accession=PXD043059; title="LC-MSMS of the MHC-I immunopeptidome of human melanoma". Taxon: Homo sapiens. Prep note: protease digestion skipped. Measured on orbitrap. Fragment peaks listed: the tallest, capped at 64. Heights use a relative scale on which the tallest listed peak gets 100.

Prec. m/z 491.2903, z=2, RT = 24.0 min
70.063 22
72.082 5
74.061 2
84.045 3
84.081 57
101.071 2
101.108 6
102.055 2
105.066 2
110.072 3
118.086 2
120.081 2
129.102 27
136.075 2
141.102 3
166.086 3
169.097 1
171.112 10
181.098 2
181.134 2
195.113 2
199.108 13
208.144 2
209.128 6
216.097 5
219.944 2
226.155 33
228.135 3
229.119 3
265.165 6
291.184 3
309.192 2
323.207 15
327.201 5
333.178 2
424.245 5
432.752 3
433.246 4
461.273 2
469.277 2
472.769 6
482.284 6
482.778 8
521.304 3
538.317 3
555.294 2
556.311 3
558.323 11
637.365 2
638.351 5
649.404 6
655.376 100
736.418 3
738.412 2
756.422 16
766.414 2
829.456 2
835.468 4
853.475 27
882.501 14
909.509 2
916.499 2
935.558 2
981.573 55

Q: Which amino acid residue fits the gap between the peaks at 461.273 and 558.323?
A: Between the peaks lies a gap of 97.050, matching proline (P), for which the residue mass is 97.053.

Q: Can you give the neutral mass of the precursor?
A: 980.566 Da, which is the difference m/z − 1.00728 multiplied by 2.

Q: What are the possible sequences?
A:
- KPTPPKSQV - 99%

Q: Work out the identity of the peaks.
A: 70.063 -> imm. P; 72.082 -> imm. V; 74.061 -> imm. T; 84.045 -> imm. Q-NH3; 84.081 -> imm. K-NH3; 101.071 -> imm. Q; 101.108 -> a1; 118.086 -> y1; 171.112 -> internal-PT-CO; 181.098 -> internal-PT-H2O; 195.113 -> internal-PP; 199.108 -> internal-PT; 208.144 -> b2-H2O; 209.128 -> b2-NH3; 216.097 -> internal-SQ; 226.155 -> b2; 228.135 -> y2-H2O; 229.119 -> y2-NH3; 309.192 -> b3-H2O; 323.207 -> internal-PPK; 327.201 -> b3; 333.178 -> y3; 432.752 -> b8++; 461.273 -> y4; 482.284 -> parent-H2O++; 482.778 -> parent-NH3++; 521.304 -> b5; 558.323 -> y5; 637.365 -> y6-H2O; 638.351 -> y6-NH3; 649.404 -> b6; 655.376 -> y6; 738.412 -> y7-H2O; 756.422 -> y7; 835.468 -> y8-H2O; 853.475 -> y8; 981.573 -> parent

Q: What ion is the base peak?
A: That peak, m/z 655.376, is y6: the last 6 residues (PPKSQV), charge 1+.